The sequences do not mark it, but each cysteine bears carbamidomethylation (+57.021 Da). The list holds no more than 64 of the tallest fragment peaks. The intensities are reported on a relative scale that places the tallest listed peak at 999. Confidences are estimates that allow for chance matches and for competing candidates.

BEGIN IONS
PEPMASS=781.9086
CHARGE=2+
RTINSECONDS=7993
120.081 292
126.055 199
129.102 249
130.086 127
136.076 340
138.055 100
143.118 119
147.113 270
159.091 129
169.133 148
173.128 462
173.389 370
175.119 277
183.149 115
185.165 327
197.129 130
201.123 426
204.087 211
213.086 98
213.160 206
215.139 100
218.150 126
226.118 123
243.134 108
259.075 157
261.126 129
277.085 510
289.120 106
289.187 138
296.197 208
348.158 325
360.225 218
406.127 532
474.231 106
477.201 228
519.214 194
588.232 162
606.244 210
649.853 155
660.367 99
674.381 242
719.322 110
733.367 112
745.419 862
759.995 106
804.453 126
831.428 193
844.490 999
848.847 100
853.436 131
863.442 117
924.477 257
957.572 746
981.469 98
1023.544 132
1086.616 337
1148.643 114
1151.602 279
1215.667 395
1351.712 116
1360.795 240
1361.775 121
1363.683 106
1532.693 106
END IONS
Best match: SIM(ox)EEIVANSLAAAK
Reliability: 99%
Elemental formula: C66H115N17O24S | Calculated mass: 1561.8022 Da | Precursor error: +0.3 ppm | Bond coverage: 11 of 14 | Measured neutral mass: 1561.803 Da | Residues the ladder does not order: S1-I2, N9-L11
Annotated peaks: 147.113 y1+, 218.150 y2+, 289.187 y3+, 360.225 y4+, 674.381 y7+, 745.419 y8+, 844.490 y9+, 957.572 y10+, 1086.616 y11+, 1215.667 y12+, 201.123 b2+, 348.158 b3+, 477.201 b4+, 606.244 b5+, 719.322 b6+, 129.102 y1-H2O+, 130.086 y1-NH3+, 588.232 b5-H2O+, 173.128 a2+, 185.165 int IV-CO, 213.160 int IV, 215.139 int EI-CO, 243.134 int EI, 259.075 int M(ox)E-H2O, 261.126 int IM(ox), 277.085 int M(ox)E, 406.127 int M(ox)EE, 519.214 int IM(ox)EE

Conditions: Experimental condition: organism: human gut microbiota; material: fecal microbes (stool). The sample was digested using trypsin. Instrument: Orbitrap Fusion (fragmentation by HCD).